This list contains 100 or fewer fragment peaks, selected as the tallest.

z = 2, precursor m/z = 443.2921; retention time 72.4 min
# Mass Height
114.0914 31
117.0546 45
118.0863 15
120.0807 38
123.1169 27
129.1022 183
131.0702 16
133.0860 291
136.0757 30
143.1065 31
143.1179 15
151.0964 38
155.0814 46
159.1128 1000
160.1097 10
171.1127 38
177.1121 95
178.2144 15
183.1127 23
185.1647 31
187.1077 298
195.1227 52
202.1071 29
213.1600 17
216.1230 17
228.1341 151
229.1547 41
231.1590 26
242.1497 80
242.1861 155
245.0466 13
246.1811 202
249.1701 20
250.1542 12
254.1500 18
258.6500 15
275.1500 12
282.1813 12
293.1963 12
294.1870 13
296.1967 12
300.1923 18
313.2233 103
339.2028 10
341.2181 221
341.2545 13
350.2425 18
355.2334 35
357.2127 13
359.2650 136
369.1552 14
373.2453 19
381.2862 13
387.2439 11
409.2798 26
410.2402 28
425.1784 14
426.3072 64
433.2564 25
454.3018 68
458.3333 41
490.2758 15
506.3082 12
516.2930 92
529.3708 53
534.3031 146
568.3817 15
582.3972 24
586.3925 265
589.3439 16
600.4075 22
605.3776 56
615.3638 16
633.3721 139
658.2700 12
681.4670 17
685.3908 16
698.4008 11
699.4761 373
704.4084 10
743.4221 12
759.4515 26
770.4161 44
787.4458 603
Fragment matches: 118.0863 (y1), 143.1179 (LG-CO internal), 159.1128 (a2), 171.1127 (LG internal), 185.1647 (VL-CO internal), 187.1077 (b2), 213.1600 (VL internal), 228.1341 (GAV internal), 229.1547 (y2-NH3), 242.1497 (LGA internal), 242.1861 (LK internal), 246.1811 (y2), 282.1813 (b3-H2O), 300.1923 (b3), 339.2028 (b4-H2O), 341.2181 (VLGA internal), 341.2545 (y3-H2O), 350.2425 (y7(2+)), 357.2127 (b4), 359.2650 (y3), 410.2402 (b5-H2O), 458.3333 (y4), 529.3708 (y5), 586.3925 (y6), 699.4761 (y7)
Possible peptides:
1) SVLGAVLKV [secure, 99%]
Modifications: none
Formula: C41H76N10O11
Calculated mass: 884.5695 Da
Bond coverage: 7 of 8
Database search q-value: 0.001
Organism: Homo sapiens

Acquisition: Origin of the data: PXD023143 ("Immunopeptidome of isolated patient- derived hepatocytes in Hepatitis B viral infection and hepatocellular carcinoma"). The biological source of the sample is Homo sapiens. No digest: the peptides were measured without adding a protease. Fragmentation: HCD; instrument: Orbitrap Fusion Lumos.